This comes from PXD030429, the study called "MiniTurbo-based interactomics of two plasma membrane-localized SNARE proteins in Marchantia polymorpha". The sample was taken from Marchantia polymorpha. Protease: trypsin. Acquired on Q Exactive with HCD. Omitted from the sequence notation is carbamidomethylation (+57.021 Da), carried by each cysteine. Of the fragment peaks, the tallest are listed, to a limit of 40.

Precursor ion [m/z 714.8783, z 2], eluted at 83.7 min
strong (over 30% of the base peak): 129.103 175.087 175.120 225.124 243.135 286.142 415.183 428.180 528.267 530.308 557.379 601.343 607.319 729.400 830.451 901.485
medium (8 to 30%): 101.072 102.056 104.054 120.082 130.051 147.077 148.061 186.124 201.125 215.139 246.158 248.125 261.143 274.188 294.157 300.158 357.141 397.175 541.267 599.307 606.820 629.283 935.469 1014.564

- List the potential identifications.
  (ac)-SLGDLATQAGGGIAR
ID confidence: high

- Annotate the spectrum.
  101.072 (imm. Q) | 102.056 (a1+) | 130.051 (b1+) | 175.120 (y1+) | 215.139 (a2+) | 225.124 (b2-H2O+) | 243.135 (b2+) | 246.158 (y2+) | 286.142 (LGD internal) | 300.158 (b3+) | 397.175 (b4-H2O+) | 415.183 (b4+) | 528.267 (b5+) | 530.308 (y6+) | 599.307 (b6+) | 601.343 (y7+) | 729.400 (y8+) | 830.451 (y9+) | 901.485 (y10+) | 1014.564 (y11+)

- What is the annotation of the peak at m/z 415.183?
  Peak m/z 415.183 -> b4+: the first 4 residues (SLGD), charge 1+.